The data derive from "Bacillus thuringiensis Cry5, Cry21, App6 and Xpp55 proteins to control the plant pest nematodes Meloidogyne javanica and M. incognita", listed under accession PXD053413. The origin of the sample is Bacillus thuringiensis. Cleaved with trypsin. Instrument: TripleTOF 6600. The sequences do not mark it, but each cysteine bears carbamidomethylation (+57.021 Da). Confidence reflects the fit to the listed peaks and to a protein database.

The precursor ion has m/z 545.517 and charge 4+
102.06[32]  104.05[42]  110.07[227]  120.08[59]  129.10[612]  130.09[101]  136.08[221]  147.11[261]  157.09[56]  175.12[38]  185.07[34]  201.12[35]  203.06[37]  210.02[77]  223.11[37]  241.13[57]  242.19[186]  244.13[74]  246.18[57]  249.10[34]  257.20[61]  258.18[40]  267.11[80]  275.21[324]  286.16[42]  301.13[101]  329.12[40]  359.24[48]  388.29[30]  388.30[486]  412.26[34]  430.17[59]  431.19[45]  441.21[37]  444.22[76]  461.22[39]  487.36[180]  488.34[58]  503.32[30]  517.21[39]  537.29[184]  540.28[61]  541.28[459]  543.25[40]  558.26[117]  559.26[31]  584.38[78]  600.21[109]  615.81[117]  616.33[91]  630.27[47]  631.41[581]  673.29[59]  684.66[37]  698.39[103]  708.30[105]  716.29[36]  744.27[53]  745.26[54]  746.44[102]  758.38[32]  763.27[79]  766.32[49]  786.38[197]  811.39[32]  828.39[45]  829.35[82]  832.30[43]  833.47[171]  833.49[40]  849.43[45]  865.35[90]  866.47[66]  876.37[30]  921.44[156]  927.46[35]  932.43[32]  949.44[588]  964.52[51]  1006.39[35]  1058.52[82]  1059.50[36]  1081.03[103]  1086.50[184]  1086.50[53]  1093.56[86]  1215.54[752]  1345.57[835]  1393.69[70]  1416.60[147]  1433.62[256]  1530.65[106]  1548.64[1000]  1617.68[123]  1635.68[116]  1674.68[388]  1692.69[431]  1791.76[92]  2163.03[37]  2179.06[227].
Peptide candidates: {"TREGNDLYHEMSDSGVIKK": "secure, 99%"}
Mods: none
Formula: C91H147N27O33S
Monoisotopic mass: 2178.0375 Da
Matched intensity: 64%
Bonds covered: 15 of 18
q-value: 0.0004
Protein match: ATP synthase subunit beta (atpD, Q6HAY0)
Position in protein: 190-208
Taxon: Bacillus thuringiensis
Neutral mass: 2178.039 Da
Annotation: 147.11 y1; 275.21 y2; 388.29 y3; 487.36 y4; 631.41 y6; 746.44 y7; 833.47 y8; 964.52 y9; 1093.56 y10; 615.81 y11++; 1393.69 y12; 444.22 b4; 558.26 b5; 673.29 b6; 786.38 b7; 949.44 b8; 1086.50 b9; 1215.54 b10; 1433.62 b12; 1548.64 b13; 1635.68 b14; 1692.69 b15; 1791.76 b16; 129.10 y1-H2O; 257.20 y2-H2O; 258.18 y2-NH3; 241.13 b2-NH3; 1416.60 b12-NH3; 708.30 b12-H2O++; 766.32 b13-NH3++; 1674.68 b15-H2O; 758.38 a7; 921.44 a8; 2179.06 parent; 203.06 internal SD; 242.19 internal IK; 244.13 internal SGV; 267.11 internal HE; 301.13 internal YH; 430.17 internal YHE; 102.06 Imm-E; 104.05 Imm-M; 110.07 Imm-H; 136.08 Imm-Y